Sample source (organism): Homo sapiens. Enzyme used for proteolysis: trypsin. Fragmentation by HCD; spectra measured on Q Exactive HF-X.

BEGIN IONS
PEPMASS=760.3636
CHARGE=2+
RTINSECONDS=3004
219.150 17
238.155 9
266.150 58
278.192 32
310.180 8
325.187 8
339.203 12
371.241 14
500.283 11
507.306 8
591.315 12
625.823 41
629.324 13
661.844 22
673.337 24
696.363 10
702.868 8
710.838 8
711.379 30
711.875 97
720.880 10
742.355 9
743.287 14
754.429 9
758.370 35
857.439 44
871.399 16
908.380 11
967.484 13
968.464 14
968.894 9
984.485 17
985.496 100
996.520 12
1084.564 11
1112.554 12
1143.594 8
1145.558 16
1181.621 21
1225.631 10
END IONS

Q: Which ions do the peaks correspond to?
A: 310.180 (y2 +ER(+6.02)) | 673.337 (y5 +PHE) | 710.838 (y11^2) | 742.355 (y6-H3PO4) | 871.399 (y7-H3PO4) | 984.485 (y8-H3PO4) | 1225.631 (y10-H3PO4) | 661.844 (y11-H3PO4^2) | 1112.554 (b10-H3PO4) | 711.379 (parent-H3PO4^2)

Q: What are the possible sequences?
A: VPLQLES(+79.97)PHEER(+6.02)
Conf.: 90%
Also possible: -

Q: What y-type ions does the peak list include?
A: y2, y5 and y11.

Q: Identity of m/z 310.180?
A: The peak at m/z 310.180 is assigned to y2, which represents the last 2 residues (ER), charge 1+.